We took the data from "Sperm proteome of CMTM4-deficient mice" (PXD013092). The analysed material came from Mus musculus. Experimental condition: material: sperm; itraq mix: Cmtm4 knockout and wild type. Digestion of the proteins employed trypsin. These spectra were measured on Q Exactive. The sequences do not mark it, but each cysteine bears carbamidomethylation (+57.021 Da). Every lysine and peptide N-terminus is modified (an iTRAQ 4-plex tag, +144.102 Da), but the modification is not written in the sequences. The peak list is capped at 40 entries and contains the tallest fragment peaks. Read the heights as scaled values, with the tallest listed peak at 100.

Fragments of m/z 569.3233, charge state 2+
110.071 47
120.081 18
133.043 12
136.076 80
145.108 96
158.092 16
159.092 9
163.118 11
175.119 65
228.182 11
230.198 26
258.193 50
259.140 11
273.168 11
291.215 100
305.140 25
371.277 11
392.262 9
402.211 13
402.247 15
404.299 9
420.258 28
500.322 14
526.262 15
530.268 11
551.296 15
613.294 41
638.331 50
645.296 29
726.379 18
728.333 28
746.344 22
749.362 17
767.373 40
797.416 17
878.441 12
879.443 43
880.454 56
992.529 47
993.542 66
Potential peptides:
1. LIESMEK - 0.99
Intensity explained: 43% | Cleavages seen: 6 of 6 | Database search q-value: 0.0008 | From protein: E3 ubiquitin-protein ligase TRIM69 (Trim69, Q80X56) | Measured neutral mass: 1136.632 Da | Residues whose order the peaks leave open: none
Assignments: 291.215 = y1 | 420.258 = y2 | 551.296 = y3 | 638.331 = y4 | 767.373 = y5 | 880.454 = y6 | 258.193 = b1 | 371.277 = b2 | 500.322 = b3 | 402.247 = y2-H2O | 749.362 = y5-H2O | 230.198 = a1 | 145.108 = intact tag